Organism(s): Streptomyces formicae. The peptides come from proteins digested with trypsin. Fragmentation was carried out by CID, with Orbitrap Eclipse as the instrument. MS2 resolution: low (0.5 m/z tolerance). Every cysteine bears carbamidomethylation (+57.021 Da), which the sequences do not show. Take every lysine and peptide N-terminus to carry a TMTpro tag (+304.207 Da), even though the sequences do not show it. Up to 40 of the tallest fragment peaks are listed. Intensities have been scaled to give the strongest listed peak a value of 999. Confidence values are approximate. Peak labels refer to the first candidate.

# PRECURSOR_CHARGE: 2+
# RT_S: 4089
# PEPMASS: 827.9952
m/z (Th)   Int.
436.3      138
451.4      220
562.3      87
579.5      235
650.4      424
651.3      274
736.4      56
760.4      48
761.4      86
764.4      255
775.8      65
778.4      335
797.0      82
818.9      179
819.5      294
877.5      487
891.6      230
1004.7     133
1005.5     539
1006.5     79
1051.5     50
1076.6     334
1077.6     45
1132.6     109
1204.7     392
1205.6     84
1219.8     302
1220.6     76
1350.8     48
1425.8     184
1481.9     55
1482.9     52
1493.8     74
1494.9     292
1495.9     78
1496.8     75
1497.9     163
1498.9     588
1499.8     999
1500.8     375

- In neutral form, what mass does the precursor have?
  Applying (m/z − 1.00728) × 2 yields 1653.976 Da.

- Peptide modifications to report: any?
  No reportable modification.

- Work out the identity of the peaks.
  436.3 is b1, 451.4 is y1, 562.3 is y2-NH3, 579.5 is y2, 650.4 is y3, 651.3 is b3, 736.4 is a4, 760.4 is y4-H2O, 761.4 is y4-NH3, 764.4 is b4, 778.4 is y4, 818.9 is precursor-H2O++, 877.5 is b5, 891.6 is y5, 1004.7 is y6, 1005.5 is b6, 1006.5 is b6 13C, 1076.6 is b7, 1077.6 is b7 13C, 1132.6 is y7, 1204.7 is b8, 1205.6 is b8 13C, 1219.8 is y8, 1220.6 is y8 13C

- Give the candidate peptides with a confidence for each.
  MSQLLQAQK (secure)